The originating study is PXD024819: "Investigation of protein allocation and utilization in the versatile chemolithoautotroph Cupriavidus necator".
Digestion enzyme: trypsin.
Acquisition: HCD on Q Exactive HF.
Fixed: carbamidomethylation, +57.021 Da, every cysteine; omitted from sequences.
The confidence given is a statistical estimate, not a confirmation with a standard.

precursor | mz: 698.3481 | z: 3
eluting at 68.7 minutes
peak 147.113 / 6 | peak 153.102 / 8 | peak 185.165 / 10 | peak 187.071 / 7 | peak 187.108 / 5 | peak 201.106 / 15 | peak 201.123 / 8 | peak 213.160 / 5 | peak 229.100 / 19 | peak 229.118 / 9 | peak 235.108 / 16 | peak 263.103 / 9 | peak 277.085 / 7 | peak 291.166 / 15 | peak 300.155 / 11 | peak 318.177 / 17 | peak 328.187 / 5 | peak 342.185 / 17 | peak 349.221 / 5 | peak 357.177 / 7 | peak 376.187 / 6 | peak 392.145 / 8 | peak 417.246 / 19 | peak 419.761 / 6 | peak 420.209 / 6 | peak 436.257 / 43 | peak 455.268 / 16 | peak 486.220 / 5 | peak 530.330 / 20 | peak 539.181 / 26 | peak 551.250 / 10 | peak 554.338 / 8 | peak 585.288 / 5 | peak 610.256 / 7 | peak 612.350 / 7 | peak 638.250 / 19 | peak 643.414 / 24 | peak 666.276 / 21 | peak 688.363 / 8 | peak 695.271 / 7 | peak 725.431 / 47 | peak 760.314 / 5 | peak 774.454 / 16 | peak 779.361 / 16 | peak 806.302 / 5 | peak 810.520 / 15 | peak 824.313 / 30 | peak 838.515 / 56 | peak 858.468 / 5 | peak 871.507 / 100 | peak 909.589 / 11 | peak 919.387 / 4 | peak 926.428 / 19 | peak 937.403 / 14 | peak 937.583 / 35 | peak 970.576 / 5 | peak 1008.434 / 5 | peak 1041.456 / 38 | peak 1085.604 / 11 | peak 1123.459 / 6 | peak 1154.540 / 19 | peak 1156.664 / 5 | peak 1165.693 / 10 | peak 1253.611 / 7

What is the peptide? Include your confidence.
DFEM(+15.99)VGEIADVPMILVGNK (99%)

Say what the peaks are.
147.113: y1
185.165: internal LV-CO
187.071: internal GE
201.106: internal PM-CO
213.160: internal LV
229.100: internal PM
235.108: a2
263.103: b2
277.085: internal EM(+15.99)
300.155: internal GEI
318.177: y3
342.185: internal PMI
392.145: b3
417.246: y4
436.257: y8++
455.268: internal PMIL
530.330: y5
539.181: b4
554.338: internal PMILV
610.256: a5
638.250: b5
643.414: y6
695.271: b6
760.314: b7-CH4SO
774.454: y7
806.302: b7-H2O
824.313: b7
871.507: y8
919.387: b8-H2O
937.403: b8
970.576: y9
1008.434: b9
1085.604: y10
1123.459: b10
Apparently also in the isolation window: LRDLGGLIVIDFIDMESGK (3+, m/z 697.71): y3 291.166, y4 420.209, y5 551.250, b6 612.350, y6 666.276, b7 725.431, y7 779.361, b8 838.515, y8 926.428, b9 937.583, y9 1041.456, y10 1154.540, b11 1165.693, y11 1253.611